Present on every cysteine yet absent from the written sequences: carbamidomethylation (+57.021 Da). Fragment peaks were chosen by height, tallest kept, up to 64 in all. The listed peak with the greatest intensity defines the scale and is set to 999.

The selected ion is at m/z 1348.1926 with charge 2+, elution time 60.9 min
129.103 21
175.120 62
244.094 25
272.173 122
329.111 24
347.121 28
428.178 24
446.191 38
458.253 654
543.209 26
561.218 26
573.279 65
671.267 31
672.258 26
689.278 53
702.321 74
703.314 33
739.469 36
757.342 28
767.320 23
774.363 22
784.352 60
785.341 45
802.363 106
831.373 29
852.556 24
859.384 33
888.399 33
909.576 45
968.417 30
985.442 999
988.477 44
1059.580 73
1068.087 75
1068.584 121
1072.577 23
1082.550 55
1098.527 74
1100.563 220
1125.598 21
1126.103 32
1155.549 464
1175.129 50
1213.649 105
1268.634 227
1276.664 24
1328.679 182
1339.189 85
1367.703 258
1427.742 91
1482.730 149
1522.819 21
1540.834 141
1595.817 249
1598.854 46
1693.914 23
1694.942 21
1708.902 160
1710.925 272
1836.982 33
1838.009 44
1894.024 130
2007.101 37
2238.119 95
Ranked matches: {"GSSDVDQLGKILDVIGLPGEEDWPR": "99%"}
Mods: none | Formula: C118H187N31O41 | Intensity explained: 93% | Bonds covered: 20 of 24 | Taxon: Homo sapiens
Interpreted peaks: y1 175.120; internal DQ 244.094; y2 272.173; b4-H2O 329.111; b4 347.121; b5-H2O 428.178; b5 446.191; y3 458.253; b6-H2O 543.209; b6 561.218; y4 573.279; b7-H2O 671.267; b7 689.278; y5 702.321; a8 774.363; b8-H2O 784.352; b8-NH3 785.341; b8 802.363; y6 831.373; b9 859.384; y8-NH3 968.417; y8 985.442; y19-NH3²⁺ 1059.580; y19²⁺ 1068.087; y19²⁺ iso1 1068.584; b11-H2O 1082.550; y9 1098.527; b11 1100.563; y20²⁺ 1125.598; y20²⁺ iso1 1126.103; y10 1155.549; y21²⁺ 1175.129; b12 1213.649; y11 1268.634; b13 1328.679; precursor-H2O²⁺ 1339.189; y12 1367.703; b14 1427.742; y13 1482.730; b15-H2O 1522.819; b15 1540.834; y14 1595.817; b17-NH3 1693.914; y15 1708.902; b17 1710.925; y16 1836.982; y17 1894.024; y18 2007.101; b22 2238.119

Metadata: The analysed material came from Homo sapiens. The peptides result from digestion with trypsin. Peptides were fragmented with HCD.